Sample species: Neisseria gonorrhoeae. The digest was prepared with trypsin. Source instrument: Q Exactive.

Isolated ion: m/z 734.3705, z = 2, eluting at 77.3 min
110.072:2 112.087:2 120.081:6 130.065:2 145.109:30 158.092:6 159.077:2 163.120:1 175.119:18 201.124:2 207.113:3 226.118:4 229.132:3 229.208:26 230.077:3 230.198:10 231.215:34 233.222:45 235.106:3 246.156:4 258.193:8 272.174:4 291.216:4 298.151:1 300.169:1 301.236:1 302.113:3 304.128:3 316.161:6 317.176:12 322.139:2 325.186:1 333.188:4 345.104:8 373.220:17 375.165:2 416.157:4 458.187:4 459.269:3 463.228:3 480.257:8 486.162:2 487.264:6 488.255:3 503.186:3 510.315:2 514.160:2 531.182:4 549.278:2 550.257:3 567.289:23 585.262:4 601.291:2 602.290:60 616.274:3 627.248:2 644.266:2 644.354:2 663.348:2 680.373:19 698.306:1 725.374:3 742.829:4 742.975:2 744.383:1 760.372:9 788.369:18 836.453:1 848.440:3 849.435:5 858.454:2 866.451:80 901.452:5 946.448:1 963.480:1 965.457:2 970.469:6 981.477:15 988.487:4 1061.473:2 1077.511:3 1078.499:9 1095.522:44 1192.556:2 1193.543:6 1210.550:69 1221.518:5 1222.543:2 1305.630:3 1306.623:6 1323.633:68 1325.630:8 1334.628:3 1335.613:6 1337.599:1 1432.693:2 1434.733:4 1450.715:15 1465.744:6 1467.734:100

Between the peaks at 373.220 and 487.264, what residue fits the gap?
A difference of 114.044 is observed; it matches asparagine (N), residue mass 114.043.

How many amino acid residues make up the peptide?
Residue count: 11.

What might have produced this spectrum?
(itraq4)-IDNDWISFSAR
Estimated probability: 99%

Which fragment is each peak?
  112.087 imm. R-NH3
  120.081 imm. F
  145.109 cleaved tag
  158.092 y1-NH3
  159.077 int. SA
  175.119 y1
  201.124 int. IS
  207.113 int. SF-CO
  229.132 y2-NH3
  230.077 int. DN
  230.198 a1
  235.106 int. SF
  246.156 y2
  258.193 b1
  272.174 int. WI-CO
  300.169 int. WI
  302.113 int. DW
  304.128 int. SFS-H2O
  316.161 y3-NH3
  322.139 int. SFS
  333.188 y3
  345.104 int. DND
  373.220 b2
  416.157 int. NDW
  459.269 a3
  463.228 y4-NH3
  480.257 y4
  487.264 b3
  531.182 int. DNDW
  549.278 y5-H2O
  550.257 y5-NH3
  567.289 y5
  585.262 b4-NH3
  602.290 b4
  663.348 y6-NH3
  680.373 y6
  760.372 a5
  788.369 b5
  848.440 y7-H2O
  866.451 y7
  901.452 b6
  970.469 b7-H2O
  981.477 y8
  988.487 b7
  1077.511 y9-H2O
  1078.499 y9-NH3
  1095.522 y9
  1210.550 y10
  1467.734 precursor

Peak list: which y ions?
y1, y2, y3, y4, y5, y6, y7, y8, y9 and y10.

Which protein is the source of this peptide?
ClpXP protease specificity-enhancing factor (regG, A0A1D3F078), residues 60 to 70.

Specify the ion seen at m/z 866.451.
m/z 866.451 is assigned as y7, that is, the last 7 residues (WISFSAR), charge 1+.

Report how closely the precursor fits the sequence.
Error -0.8 ppm vs. calculated m/z 734.3711.